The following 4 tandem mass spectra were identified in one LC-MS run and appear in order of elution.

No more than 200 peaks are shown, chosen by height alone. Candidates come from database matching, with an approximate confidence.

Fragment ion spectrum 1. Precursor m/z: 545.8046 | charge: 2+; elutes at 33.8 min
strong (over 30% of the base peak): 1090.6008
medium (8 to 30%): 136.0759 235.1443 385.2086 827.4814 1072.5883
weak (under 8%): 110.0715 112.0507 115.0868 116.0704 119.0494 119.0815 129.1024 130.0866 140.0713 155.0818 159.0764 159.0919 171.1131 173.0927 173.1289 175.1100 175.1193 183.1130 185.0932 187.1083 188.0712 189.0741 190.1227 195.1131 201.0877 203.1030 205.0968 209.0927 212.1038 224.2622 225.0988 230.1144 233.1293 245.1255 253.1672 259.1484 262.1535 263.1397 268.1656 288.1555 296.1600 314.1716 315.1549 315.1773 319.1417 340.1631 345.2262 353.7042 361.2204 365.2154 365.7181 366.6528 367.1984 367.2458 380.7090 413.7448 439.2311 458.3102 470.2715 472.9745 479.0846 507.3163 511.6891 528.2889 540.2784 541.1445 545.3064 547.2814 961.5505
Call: EAIRPYVSR, 0.90
Ions assigned: prec at 1090.6008 | imm(Y) at 136.0759 | y8 at 961.5505 | y1 at 175.1193 | b4 at 470.2715 | y2-NH3 at 245.1255 | b3-H2O at 296.1600 | y3 at 361.2204 | b2 at 201.0877 | b3 at 314.1716 | y6-NH3++ at 380.7090 | a2 at 173.0927 | y2 at 262.1535

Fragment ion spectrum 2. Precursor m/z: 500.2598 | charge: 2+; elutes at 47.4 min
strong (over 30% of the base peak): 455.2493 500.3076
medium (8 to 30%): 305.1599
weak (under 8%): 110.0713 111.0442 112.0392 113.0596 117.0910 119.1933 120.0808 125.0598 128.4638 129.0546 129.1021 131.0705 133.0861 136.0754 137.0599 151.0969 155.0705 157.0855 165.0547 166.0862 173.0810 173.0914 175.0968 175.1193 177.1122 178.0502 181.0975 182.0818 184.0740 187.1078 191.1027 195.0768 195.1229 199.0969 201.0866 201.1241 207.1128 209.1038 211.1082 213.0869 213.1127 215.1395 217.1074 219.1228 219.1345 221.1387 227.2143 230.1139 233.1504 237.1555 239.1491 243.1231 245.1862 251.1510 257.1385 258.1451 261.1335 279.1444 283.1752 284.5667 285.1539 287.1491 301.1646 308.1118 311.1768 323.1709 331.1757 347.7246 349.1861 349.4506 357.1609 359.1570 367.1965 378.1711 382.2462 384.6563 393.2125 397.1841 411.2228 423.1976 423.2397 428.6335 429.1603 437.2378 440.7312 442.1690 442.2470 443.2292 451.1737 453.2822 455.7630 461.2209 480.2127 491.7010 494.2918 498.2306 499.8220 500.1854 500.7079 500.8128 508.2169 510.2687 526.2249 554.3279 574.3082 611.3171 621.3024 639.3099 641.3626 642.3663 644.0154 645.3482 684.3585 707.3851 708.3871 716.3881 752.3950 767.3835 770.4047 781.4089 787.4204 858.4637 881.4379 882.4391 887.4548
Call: TQESTAHLL, 0.90
Ions assigned: y7 at 770.4047 | b2 at 230.1139 | y6 at 641.3626 | y7-H2O at 752.3950 | y8-NH3 at 881.4379 | y4 at 453.2822 | imm(H) at 110.0713 | y3 at 382.2462 | b3 at 359.1570 | y8-H2O++ at 440.7312 | b7++ at 378.1711 | b4-NH3 at 429.1603 | y2 at 245.1862 | y5 at 554.3279 | b2-NH3 at 213.0869 | y6 isotope at 642.3663 | y8-NH3 isotope at 882.4391

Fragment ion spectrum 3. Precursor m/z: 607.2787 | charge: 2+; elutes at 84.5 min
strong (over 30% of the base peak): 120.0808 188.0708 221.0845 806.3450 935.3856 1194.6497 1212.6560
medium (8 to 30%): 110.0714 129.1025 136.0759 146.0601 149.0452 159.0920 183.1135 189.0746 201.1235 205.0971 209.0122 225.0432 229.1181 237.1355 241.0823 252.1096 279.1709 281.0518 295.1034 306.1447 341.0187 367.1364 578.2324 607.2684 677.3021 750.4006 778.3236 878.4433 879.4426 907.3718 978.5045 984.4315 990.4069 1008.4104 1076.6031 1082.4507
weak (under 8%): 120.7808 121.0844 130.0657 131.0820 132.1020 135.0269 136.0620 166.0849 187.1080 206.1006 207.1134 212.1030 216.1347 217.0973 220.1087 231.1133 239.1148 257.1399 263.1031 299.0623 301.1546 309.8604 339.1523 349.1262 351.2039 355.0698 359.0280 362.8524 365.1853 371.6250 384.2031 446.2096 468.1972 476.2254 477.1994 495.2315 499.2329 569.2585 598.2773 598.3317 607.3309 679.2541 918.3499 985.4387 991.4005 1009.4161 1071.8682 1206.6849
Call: NHDPNVEEFL, 0.99
Ions assigned: imm(F) at 120.0808 | b8 at 935.3856 | b7 at 806.3450 | y2 at 279.1709 | b6 at 677.3021 | b9 at 1082.4507 | imm(H) at 110.0714 | b3 at 367.1364 | b2 at 252.1096 | b5 at 578.2324 | y1 at 132.1020 | prec-H2O++ at 598.2773 | internal PNVEE at 569.2585 | b8++ at 468.1972 | b6++ at 339.1523 | b3-H2O at 349.1262 | imm(F) isotope at 121.0844

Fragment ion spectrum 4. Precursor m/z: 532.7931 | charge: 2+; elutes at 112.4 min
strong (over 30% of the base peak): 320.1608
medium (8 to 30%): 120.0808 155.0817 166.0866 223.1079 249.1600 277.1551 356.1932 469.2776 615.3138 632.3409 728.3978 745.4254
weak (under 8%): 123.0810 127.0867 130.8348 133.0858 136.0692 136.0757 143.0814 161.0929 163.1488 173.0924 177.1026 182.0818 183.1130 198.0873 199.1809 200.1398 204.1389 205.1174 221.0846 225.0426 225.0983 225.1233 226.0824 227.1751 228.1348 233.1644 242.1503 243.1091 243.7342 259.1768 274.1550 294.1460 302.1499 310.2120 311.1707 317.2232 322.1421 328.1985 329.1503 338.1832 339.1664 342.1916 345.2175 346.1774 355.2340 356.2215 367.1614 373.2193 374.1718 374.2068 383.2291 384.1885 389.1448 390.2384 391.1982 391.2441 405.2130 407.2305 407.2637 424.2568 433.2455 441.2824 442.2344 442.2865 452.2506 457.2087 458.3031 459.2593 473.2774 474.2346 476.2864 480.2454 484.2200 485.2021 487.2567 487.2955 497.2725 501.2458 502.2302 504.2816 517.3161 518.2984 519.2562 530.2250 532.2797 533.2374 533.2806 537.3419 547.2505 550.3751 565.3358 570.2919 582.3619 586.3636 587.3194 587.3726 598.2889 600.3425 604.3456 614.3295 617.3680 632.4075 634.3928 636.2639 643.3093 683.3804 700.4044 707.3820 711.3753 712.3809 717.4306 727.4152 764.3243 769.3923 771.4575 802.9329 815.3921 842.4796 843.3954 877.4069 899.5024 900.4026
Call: YIIQNIPGF, 0.99
Ions assigned: y3 at 320.1608 | b5 at 632.3409 | b6 at 745.4254 | a2 at 249.1600 | internal IQN at 356.1932 | imm(F) at 120.0808 | b5-NH3 at 615.3138 | internal PG at 155.0817 | b2 at 277.1551 | y1 at 166.0866 | b6-NH3 at 728.3978 | y2 at 223.1079 | internal IIQN at 469.2776 | imm(Y) at 136.0757 | internal IQ at 242.1503 | a6 at 717.4306 | internal QN at 243.1091 | internal PG-CO at 127.0867 | b3 at 390.2384 | b4 at 518.2984 | a5 at 604.3456 | y4 at 433.2455 | b8 at 899.5024 | internal NI-CO at 200.1398 | y3-H2O at 302.1499 | internal NI at 228.1348 | b5-H2O at 614.3295 | internal IIQ at 355.2340 | b7 at 842.4796 | internal II-CO at 199.1809 | b6-H2O at 727.4152 | internal II at 227.1751 | b3 isotope at 391.2441

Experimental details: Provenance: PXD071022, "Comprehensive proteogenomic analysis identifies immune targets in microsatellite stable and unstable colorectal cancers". Origin (species): Homo sapiens. Conditions of this sample: material: primary tumor tissue (colon); clinical group: colorectal adenocarcinoma; extract: HLA class I peptides (W6/32 immunoprecipitation). Protease: none. Note that the instrument was Orbitrap Ascend.